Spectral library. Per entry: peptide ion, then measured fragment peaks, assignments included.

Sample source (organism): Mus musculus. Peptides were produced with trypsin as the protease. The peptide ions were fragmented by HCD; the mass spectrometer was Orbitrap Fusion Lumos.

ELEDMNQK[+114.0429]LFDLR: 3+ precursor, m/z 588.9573
158.0920 / 26 (y1-NH3)
159.0922 / 30
173.1284 / 59
175.1183 / 158 (y1)
187.1069 / 52
197.1282 / 379
198.1278 / 32
201.1226 / 54 (internal-DL-CO)
215.1061 / 32
215.1381 / 355 (a2)
219.0792 / 33
225.1234 / 138 (b2-H2O)
227.0662 / 42 (internal-ED-H2O)
229.1182 / 26 (internal-DL)
243.1069 / 61 (internal-NQ)
243.1350 / 62 (b2)
245.0757 / 105 (internal-ED)
246.0892 / 30 (internal-MN)
251.1026 / 34
254.1491 / 28
271.1755 / 33 (y2-NH3)
279.0978 / 53
288.2018 / 999 (y2)
288.2378 / 34
354.1682 / 103 (b3-H2O)
358.1062 / 27
371.2032 / 34 (internal-QK[+114.0429])
403.2305 / 252 (y3)
451.1860 / 48
453.2652 / 60 (y6^2+)
469.1941 / 291 (b4-H2O)
472.1496 / 32
485.2469 / 60 (internal-NQK[+114.0429])
489.1761 / 43 (internal-DMNQ)
508.2859 / 38 (y7-H2O^2+)
508.7826 / 63 (y7-NH3^2+)
517.2942 / 27 (y7^2+)
524.2366 / 40
550.2991 / 732 (y4)
556.7938 / 57
571.2778 / 26
574.3138 / 63 (y8^2+)
575.3232 / 83
582.8028 / 28
600.2232 / 94 (b5-H2O)
618.2136 / 37
618.3335 / 31
631.3337 / 40 (y9-NH3^2+)
634.8271 / 53
635.3258 / 69
639.8375 / 47 (y9^2+)
640.3336 / 55 (y9^2+ isotope)
640.8264 / 30
662.3235 / 44
663.2720 / 55
663.3806 / 891 (y5)
663.4833 / 50
673.3632 / 34
679.3439 / 31
684.8583 / 39
688.8306 / 31 (y10-NH3^2+)
697.3612 / 30 (y10^2+)
697.8433 / 31
704.8487 / 29
714.2764 / 55 (b6-H2O)
725.1296 / 26
725.3702 / 29
728.3695 / 27
729.3718 / 32
731.3112 / 45
733.8782 / 31
734.3950 / 58
741.1390 / 28
741.3654 / 33
746.3743 / 27
748.3813 / 29
752.8636 / 49 (y11-H2O^2+)
753.3676 / 51 (y11-NH3^2+)
762.3757 / 31
768.4019 / 30
783.4249 / 54
783.9288 / 90
812.4249 / 26
825.3225 / 60
833.4568 / 83
842.3387 / 176 (b7-H2O)
844.3559 / 34
860.3776 / 41
890.0059 / 27
905.5189 / 179 (y6)
915.4984 / 28
933.5180 / 80
1016.5486 / 36 (y7-NH3)
1033.5723 / 69 (y7)
1067.4587 / 32
1084.4695 / 37 (b8-H2O)
1131.5847 / 59
1147.6226 / 57 (y8)
1268.6315 / 28
1269.6427 / 33
Certainty: 0.99

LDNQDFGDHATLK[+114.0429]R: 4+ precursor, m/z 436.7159
147.1123 / 302
157.1335 / 244
175.1183 / 330 (y1)
178.2834 / 209
201.1228 / 285 (a2)
310.1138 / 211 (internal-GDH)
320.0556 / 185
344.6861 / 932
420.2413 / 286 (y6^2+)
430.1041 / 999
430.2486 / 597
430.3909 / 414
477.7599 / 240 (y7^2+)
478.2271 / 231
494.1105 / 307
494.2784 / 364
506.2689 / 447 (y8^2+)
579.8028 / 345 (y9^2+)
631.3871 / 341 (y4)
637.3173 / 198 (y10^2+)
645.4166 / 299
662.3487 / 291
688.3582 / 549
692.8376 / 252 (y11-NH3^2+)
702.4244 / 421 (y5)
Certainty: 0.99

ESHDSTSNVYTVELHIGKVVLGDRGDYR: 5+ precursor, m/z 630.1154
169.0977 / 38
173.1286 / 107 (internal-TV-CO)
175.1182 / 68 (y1)
185.1642 / 67 (internal-VL-CO)
186.1239 / 60 (internal-GK)
201.1231 / 86 (internal-TV)
202.0827 / 44 (internal-SN)
207.1131 / 88
213.1587 / 46 (internal-VL)
235.1080 / 63
235.1448 / 51
237.1235 / 66 (internal-YT-CO)
251.1497 / 61 (internal-LH)
265.1190 / 62 (internal-YT)
330.1682 / 88 (internal-TVE)
338.1836 / 982 (y2)
346.1768 / 56
348.1898 / 50
354.1387 / 47 (b3)
354.6317 / 44
412.1490 / 55
420.6613 / 44 (b8-H2O^2+)
429.6653 / 59 (b8^2+)
447.6855 / 57
456.6900 / 93
465.2063 / 52
470.1877 / 43 (b9-H2O^2+)
479.6994 / 52
482.2628 / 52
500.2732 / 53
528.9609 / 116 (y14^3+)
538.2111 / 68
542.2399 / 44
556.1985 / 48 (b5)
566.6536 / 108 (y15^3+)
575.3020 / 47 (y10^2+)
580.3062 / 84
589.3161 / 52
603.6644 / 103
606.2751 / 60
609.6707 / 238 (y16^3+)
612.3134 / 49
621.2275 / 49
625.3256 / 49
639.2376 / 111 (b6-H2O)
642.6943 / 427 (y17^3+)
642.9284 / 68
657.2504 / 79 (b6)
664.8149 / 39
667.8672 / 317 (y12^2+)
676.3757 / 912 (y18^3+)
680.3589 / 46
680.8853 / 47
689.3171 / 66
708.2648 / 64
721.3693 / 46
724.4086 / 304 (y13^2+)
724.7280 / 231
726.2607 / 106 (b7-H2O)
730.7318 / 999 (y19^3+)
733.3641 / 49
739.0412 / 75
744.2805 / 88 (b7)
745.9081 / 59
759.0637 / 126
763.7519 / 74 (y20^3+)
792.9354 / 379 (y14^2+)
793.0692 / 58
796.7563 / 75
839.4177 / 86
840.3133 / 284 (b8-H2O)
845.4683 / 303
849.4813 / 161 (y15^2+)
858.3251 / 630 (b8)
914.0087 / 250 (y16^2+)
914.4990 / 280
915.5138 / 59
927.0010 / 349
929.4138 / 58
939.3951 / 76 (b9-H2O)
940.3864 / 63
957.3972 / 348 (b9)
963.5323 / 118 (y17^2+)
997.5425 / 141
1014.0541 / 53 (y18^2+)
1110.6379 / 79
1247.6873 / 76
Certainty: 0.99

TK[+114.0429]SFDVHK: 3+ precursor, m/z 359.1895
110.0713 / 404 (immonium H)
115.0501 / 71
116.0709 / 35
116.1068 / 47
117.0658 / 31
119.0817 / 48
120.0810 / 187 (immonium F)
129.1020 / 415 (y1-H2O)
130.0863 / 108 (y1-NH3)
141.1024 / 157
147.1126 / 230 (y1)
155.0808 / 37
156.0767 / 92
158.0925 / 38
158.6025 / 108
169.1207 / 51
171.1323 / 38
171.1494 / 938
172.1328 / 136
175.1185 / 202
183.1131 / 55
192.1232 / 133 (y3^2+)
199.1435 / 220
199.1815 / 105
201.1231 / 115
204.6398 / 32
207.1131 / 227 (b3-H2O^2+)
211.1079 / 45
214.1182 / 79
216.1342 / 72
220.1077 / 33
229.1183 / 139
230.1497 / 48
234.1445 / 163
235.1082 / 53
237.1341 / 139
240.6228 / 53
243.1458 / 34
244.1281 / 34
248.1507 / 50
249.1358 / 42
251.1441 / 34
252.1344 / 49
255.1446 / 92
259.1463 / 35
266.1617 / 220 (y2-H2O)
269.1612 / 42
271.1390 / 70
271.1753 / 30
273.1553 / 68
284.1723 / 337 (y2)
287.1711 / 54
287.9251 / 67
288.2023 / 362
290.6538 / 37
291.1655 / 562
304.6525 / 48
307.1761 / 54
309.1606 / 71
317.9362 / 101
323.1723 / 58 (y5^2+)
328.1868 / 43
337.5106 / 153
340.1828 / 58
341.0193 / 95
344.1930 / 54 (b2)
344.9776 / 30
347.2184 / 32
350.1360 / 75 (internal-SFD)
350.6903 / 64
352.1608 / 109 (internal-DVH)
355.1604 / 37
362.1682 / 41 (internal-FDV)
365.2295 / 67 (y3-H2O)
366.6871 / 54 (y6^2+)
372.2235 / 33
373.1741 / 45
383.2393 / 147 (y3)
390.2375 / 515
403.2308 / 102 (a3)
418.2074 / 39
431.2287 / 33 (b3)
459.2470 / 52
480.2579 / 45 (y4-H2O)
483.2556 / 38
484.2428 / 30
486.2648 / 66
498.2669 / 255 (y4)
501.2665 / 499
518.3057 / 42
519.2048 / 57
519.2774 / 999
519.3524 / 66
558.2664 / 33
586.2624 / 75
604.2758 / 40
618.3435 / 646
645.3359 / 103 (y5)
714.3528 / 37 (y6-H2O)
732.3649 / 197 (y6)
Certainty: 0.99

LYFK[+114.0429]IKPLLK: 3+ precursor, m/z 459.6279
120.0808 / 286 (immonium F)
123.1165 / 46
129.0657 / 32
129.1019 / 450 (y1-H2O)
130.0648 / 36
130.0862 / 232 (y1-NH3)
135.0804 / 30
136.0753 / 993 (immonium Y)
136.0875 / 57
141.1021 / 38
147.1125 / 351 (y1)
147.1221 / 17
158.0927 / 29
159.0758 / 57
159.0918 / 52
173.1280 / 35
175.1183 / 117
178.2950 / 22
183.1487 / 45 (internal-PL-CO)
184.1331 / 40
185.1641 / 95
186.1229 / 38
187.0712 / 38
201.1227 / 38
202.1067 / 93
211.1236 / 20
211.1447 / 76 (internal-PL)
213.1589 / 55
216.1227 / 57
233.0777 / 78
242.1512 / 55
242.1856 / 83 (y2-H2O)
243.1463 / 49
249.1366 / 54
249.1596 / 860 (a2)
251.1489 / 36
260.1968 / 230 (y2)
261.1264 / 82
271.1396 / 192
276.1694 / 48
277.1542 / 130 (b2)
283.1433 / 229 (internal-YF-CO)
285.1858 / 36
309.1516 / 46
311.1380 / 57 (internal-YF)
324.2269 / 94 (internal-PLL)
343.1419 / 45
356.2285 / 100 (internal-K[+114.0429]I)
360.1963 / 109
373.2815 / 32 (y3)
384.2237 / 43
390.2126 / 155 (internal-FK[+114.0429])
431.2171 / 45
439.5844 / 36
444.2523 / 29
446.2848 / 33
448.8169 / 63
452.3223 / 115 (y4-H2O)
463.8140 / 62
470.3345 / 576 (y4)
477.3309 / 260 (y7^2+)
480.3133 / 48
493.8421 / 53
503.2968 / 186 (internal-FK[+114.0429]I)
522.3524 / 175
550.8625 / 999 (y8^2+)
553.2781 / 193 (internal-YFK[+114.0429])
565.4083 / 42
572.3431 / 35
575.3715 / 42
575.8607 / 37
576.1449 / 64
576.2307 / 21
579.8515 / 53
580.4212 / 39
581.7496 / 45
590.3429 / 44
591.3293 / 44
598.4299 / 266 (y5)
601.5567 / 89
601.7692 / 92
603.8821 / 147
616.3241 / 35
623.8915 / 43 (y9-NH3^2+)
632.3986 / 607 (y9^2+)
657.4074 / 39
666.3598 / 92 (b4)
693.5021 / 39
711.5156 / 453 (y6)
719.3827 / 46
761.4479 / 41
807.5484 / 73
818.4613 / 46
841.5282 / 114
897.5968 / 44
953.6533 / 193 (y7)
954.6238 / 240
1117.6819 / 82 (b8)
1118.6691 / 48
Certainty: 0.99